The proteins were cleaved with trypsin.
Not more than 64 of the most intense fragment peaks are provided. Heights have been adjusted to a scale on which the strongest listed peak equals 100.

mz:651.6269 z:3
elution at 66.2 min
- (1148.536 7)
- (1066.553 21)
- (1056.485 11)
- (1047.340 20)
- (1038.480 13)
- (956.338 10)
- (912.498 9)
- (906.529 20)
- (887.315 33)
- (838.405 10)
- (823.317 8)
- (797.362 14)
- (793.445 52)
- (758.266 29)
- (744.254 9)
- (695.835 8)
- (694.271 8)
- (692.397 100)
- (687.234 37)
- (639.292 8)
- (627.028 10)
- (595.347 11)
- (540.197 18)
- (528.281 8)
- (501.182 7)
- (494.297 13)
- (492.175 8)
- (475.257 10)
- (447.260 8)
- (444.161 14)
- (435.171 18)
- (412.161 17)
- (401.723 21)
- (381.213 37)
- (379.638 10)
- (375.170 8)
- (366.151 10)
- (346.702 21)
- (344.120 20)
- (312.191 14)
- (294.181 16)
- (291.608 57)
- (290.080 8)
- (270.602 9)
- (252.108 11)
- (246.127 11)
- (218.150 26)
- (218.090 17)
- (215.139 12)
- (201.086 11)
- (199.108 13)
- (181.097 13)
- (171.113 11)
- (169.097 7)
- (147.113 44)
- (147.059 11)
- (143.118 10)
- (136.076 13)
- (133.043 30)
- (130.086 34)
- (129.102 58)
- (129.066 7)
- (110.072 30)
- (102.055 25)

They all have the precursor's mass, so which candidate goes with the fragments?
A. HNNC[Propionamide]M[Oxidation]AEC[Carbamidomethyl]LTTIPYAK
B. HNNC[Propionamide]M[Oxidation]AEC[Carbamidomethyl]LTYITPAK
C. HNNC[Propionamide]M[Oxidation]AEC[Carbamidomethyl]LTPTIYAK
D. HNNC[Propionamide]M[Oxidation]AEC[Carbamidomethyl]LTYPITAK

C fits best.

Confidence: 0.90
Assignments:
mz,ion
692.397,y6
129.102,y1-H2O
793.445,y7
147.113,y1
381.213,y3
687.234,b5
130.086,y1-NH3
887.315,b7
110.072,immonium H
133.043,immonium C(cam)
758.266,b6
218.150,y2
102.055,immonium E
1066.553,y9
346.702,y6++
906.529,y8
1047.340,b8
344.120,b5++
540.197,b4
294.181,internal LTP-H2O
312.191,internal LTP
444.161,b7++
199.108,internal TP
136.076,immonium Y
494.297,y4
181.097,internal TP-H2O
215.139,internal LT
595.347,y5
171.113,internal TP-CO
252.108,b2
201.086,internal AE
366.151,b3
379.638,b6++
475.257,internal PTIY
270.602,b4++
694.271,b6-CH4SO
290.080,internal EC[Carbamidomethyl]
823.317,b7-CH4SO
375.170,internal C[Carbamidomethyl]LT